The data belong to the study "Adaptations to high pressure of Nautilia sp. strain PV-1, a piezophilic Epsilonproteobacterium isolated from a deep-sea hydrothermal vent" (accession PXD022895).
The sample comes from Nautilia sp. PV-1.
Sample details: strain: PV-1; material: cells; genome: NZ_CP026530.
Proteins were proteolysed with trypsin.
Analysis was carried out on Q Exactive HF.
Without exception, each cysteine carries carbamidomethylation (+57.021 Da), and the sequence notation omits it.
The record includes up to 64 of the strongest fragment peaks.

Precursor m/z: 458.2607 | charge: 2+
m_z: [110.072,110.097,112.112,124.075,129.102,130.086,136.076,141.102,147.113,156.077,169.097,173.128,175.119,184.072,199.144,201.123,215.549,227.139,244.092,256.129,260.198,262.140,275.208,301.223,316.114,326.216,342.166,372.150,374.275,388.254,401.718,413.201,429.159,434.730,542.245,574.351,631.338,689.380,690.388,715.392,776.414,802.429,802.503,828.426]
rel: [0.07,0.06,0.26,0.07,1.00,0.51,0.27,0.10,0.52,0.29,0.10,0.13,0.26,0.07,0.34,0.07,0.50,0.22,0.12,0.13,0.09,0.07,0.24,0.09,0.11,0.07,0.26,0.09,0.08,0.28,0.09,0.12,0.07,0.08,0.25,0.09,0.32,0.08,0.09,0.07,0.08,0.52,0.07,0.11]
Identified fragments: a1 (112.11), y1-H2O (129.10), y1-NH3 (130.09), y1 (147.11), a2 (199.14), b2 (227.14), y2 (275.21), int. DAE (316.11), b3 (342.17), y3 (374.28), b4 (413.20), b5 (542.25), y5 (574.35), y6 (689.38), y7 (776.41)
Leading candidate: (+26.02)-ISDAEVKK - 65% or another sequence or form - 35%